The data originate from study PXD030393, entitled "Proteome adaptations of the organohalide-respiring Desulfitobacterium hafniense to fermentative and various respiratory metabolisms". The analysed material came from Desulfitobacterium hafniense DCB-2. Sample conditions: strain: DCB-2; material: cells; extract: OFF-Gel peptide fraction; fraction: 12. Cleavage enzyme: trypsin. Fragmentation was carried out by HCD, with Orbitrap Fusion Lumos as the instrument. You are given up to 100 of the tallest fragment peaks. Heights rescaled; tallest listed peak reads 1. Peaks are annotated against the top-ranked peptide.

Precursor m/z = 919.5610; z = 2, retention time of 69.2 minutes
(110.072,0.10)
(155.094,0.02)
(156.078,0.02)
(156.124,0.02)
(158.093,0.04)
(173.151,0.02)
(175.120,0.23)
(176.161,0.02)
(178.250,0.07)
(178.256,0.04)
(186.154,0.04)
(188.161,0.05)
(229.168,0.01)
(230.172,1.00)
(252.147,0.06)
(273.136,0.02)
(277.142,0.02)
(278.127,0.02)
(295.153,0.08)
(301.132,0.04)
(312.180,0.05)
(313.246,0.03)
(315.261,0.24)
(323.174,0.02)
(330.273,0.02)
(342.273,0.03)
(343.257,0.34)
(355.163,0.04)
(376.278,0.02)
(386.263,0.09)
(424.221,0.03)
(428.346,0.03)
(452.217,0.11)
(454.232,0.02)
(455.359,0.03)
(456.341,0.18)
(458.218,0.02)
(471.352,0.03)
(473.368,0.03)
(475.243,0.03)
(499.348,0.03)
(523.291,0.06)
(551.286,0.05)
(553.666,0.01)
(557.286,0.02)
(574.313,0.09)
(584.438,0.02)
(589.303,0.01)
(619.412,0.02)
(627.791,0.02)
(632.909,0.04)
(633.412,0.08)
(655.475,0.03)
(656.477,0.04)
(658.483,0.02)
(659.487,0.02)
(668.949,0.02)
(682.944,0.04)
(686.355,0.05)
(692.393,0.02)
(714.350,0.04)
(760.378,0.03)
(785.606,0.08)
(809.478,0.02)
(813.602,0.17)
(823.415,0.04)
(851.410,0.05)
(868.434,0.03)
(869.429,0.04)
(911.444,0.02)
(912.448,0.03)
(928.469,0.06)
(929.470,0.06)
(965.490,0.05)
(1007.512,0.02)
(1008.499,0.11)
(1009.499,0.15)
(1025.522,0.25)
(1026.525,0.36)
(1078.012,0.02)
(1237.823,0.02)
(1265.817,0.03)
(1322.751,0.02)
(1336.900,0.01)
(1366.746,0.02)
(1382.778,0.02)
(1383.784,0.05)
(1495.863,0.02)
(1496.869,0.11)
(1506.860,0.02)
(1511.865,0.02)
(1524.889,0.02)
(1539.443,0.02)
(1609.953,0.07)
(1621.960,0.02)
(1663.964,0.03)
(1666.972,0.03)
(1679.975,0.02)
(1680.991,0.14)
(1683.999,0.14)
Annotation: imm. H = 110.072; y1-NH3 = 158.093; y1 = 175.120; cleaved tag = 230.172; y2-NH3 = 295.153; y2 = 312.180; a1 = 315.261; int. PPAG = 323.174; b1 = 343.257; int. PAGE = 355.163; a2 = 428.346; int. PPAGE = 452.217; int. PAGEV = 454.232; b2 = 456.341; y3-NH3 = 458.218; y3 = 475.243; int. PPAGEV = 551.286; y4-NH3 = 557.286; y4 = 574.313; b8^2 = 632.909; y6 = 760.378; a3 = 785.606; b3 = 813.602; y8-NH3 = 911.444; y8 = 928.469; y8 M+1 = 929.470; y9-H2O = 1007.512; y9-NH3 = 1008.499; y9 = 1025.522; y10 = 1382.778; y11 = 1495.863
Leading candidate: [+229.1629]-IIK[+229.1629]PPAGEVYHR
Match confidence: high
Monoisotopic mass: 1837.0980 Da; Precursor mass error: +5.1 ppm; From protein: NADH-quinone oxidoreductase subunit D (nuoD, Q24UB8); Residues: 295-306; Species: Desulfitobacterium hafniense; Neutral mass: 1837.107 Da; Order taken from the database: P5-A6, G7-E8